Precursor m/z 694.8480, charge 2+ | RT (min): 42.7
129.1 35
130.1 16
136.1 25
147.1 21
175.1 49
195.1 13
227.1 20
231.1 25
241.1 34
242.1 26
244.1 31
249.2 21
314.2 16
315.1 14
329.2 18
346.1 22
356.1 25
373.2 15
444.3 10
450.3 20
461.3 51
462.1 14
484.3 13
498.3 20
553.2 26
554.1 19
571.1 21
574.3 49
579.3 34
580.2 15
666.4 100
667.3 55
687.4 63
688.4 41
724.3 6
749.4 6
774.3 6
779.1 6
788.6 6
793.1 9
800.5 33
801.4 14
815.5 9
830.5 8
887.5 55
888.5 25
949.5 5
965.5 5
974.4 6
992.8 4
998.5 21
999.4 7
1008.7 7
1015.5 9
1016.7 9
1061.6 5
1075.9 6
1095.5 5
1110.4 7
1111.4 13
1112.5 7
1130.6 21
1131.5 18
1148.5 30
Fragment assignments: y1-H2O+ = 129.1, y1+ = 147.1, a2+ = 231.1, b2-H2O+ = 241.1, y3-NH3+ = 329.2, a3+ or y3+ = 346.1, b3-H2O+ = 356.1, y8++ or y4-NH3+ = 444.3, y4+ = 461.3, y4+ isotope = 462.1, b4-H2O+ = 484.3, b5-H2O+ = 571.1, y5+ = 574.3, y6+ = 687.4, y7+ = 800.5, y7+ isotope = 801.4, b7+ = 815.5, y8+ = 887.5, y8+ isotope = 888.5, y9-NH3+ = 998.5, y9-NH3+ isotope = 999.4, y9+ or a9+ = 1015.5, y10+ = 1130.6, y10+ isotope = 1131.5
Possible sequences:
1. EEDQSLLLDQAK: 0.70
2. EEDQSILLDQAK: 0.30
Measured neutral mass: 1387.681 Da

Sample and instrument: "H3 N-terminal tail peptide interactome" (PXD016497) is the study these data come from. The sample material stems from Xenopus laevis. Conditions of this sample: material: egg extract; extract: biotinylated H3.3 N-terminal tail peptide pull-down, streptavidin beads. Cleavage enzyme: trypsin. The instrument in this experiment was Orbitrap Fusion; ions were fragmented by HCD. The fragment scans are low resolution (about ±0.5 m/z).